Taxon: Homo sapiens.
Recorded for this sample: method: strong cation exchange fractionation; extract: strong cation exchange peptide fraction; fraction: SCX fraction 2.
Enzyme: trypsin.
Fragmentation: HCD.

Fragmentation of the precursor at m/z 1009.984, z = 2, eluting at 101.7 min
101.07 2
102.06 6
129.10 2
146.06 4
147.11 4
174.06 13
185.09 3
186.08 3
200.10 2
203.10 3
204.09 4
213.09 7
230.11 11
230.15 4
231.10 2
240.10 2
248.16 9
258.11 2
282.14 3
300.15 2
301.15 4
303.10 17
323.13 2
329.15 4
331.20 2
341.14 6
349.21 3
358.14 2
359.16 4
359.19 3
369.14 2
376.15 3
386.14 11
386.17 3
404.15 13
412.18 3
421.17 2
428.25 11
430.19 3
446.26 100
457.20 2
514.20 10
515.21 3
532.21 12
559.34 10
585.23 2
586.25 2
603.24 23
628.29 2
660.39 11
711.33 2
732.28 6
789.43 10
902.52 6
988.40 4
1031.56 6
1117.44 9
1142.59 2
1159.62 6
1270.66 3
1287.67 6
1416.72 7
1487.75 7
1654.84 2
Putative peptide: [+42.0106]-METQAEQQELETLPTTK
Estimated confidence: 99%
Mods: acetylation on the N-terminus; Molecular formula: C84H139N21O34S; Matched intensity: 94%; Order taken from the database: none
Labelled peaks:
101.07 2 immonium Q
102.06 6 immonium E
129.10 2 y1-18
146.06 4 a1
147.11 4 y1
174.06 13 b1
185.09 3 int TT-18
186.08 3 ?
200.10 2 int QA
203.10 3 int TT
204.09 4 ?
213.09 7 int ET-18
230.11 11 int TQ
230.15 4 y2-18
231.10 2 int ET
240.10 2 int EQ-18
248.16 9 y2
258.11 2 int EQ
282.14 3 int PTT-18
300.15 2 int PTT
301.15 4 int TQA
303.10 17 b2
323.13 2 ?
329.15 4 int QAE
331.20 2 y3-18
341.14 6 int ETQ-18
349.21 3 y3
358.14 2 ?
359.16 4 int ETQ
359.19 3 ?
369.14 2 ?
376.15 3 a3
386.14 11 b3-18
386.17 3 int EQQ
404.15 13 b3
412.18 3 ?
421.17 2 ?
428.25 11 y4-18
430.19 3 int ETQA
446.26 100 y4
457.20 2 int QAEQ
514.20 10 b4-18
515.21 3 int EQQE
532.21 12 b4
559.34 10 y5
585.23 2 b5-18
586.25 2 ?
603.24 23 b5
628.29 2 ?
660.39 11 y6
711.33 2 ?
732.28 6 b6
789.43 10 y7
902.52 6 y8
988.40 4 b8
1031.56 6 y9
1117.44 9 b9
1142.59 2 y10-17
1159.62 6 y10
1270.66 3 y11-17
1287.67 6 y11
1416.72 7 y12
1487.75 7 y13
1654.84 2 ?